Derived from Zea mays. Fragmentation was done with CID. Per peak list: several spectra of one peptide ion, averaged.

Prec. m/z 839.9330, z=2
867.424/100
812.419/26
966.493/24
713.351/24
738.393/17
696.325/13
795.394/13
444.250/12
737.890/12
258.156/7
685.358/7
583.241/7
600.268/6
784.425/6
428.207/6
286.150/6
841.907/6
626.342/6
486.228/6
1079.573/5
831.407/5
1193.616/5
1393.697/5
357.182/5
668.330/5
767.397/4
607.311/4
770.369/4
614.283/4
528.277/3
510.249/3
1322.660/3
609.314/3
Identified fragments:
ion	m/z
a2	258.156
b2	286.150
int. AENL	428.207
y4	444.250
b4	486.228
b5-17	583.241
b5	600.268
y5	607.311
a6	685.358
b6-17	696.325
b6	713.351
y6	770.369
a7	784.425
b7-17	795.394
b7	812.419
parent-17^2+	831.407
y7	867.424
y8	966.493
y9	1079.573
y10	1193.616
y11	1322.660
y12	1393.697
Sequences that fit:
* WVAENLVPYYPATR 99%
PTMs: none; Explained intensity: 82%; Backbone bonds with an ion: 9 of 13; Residues the ladder does not order: W1-V2, P11-R14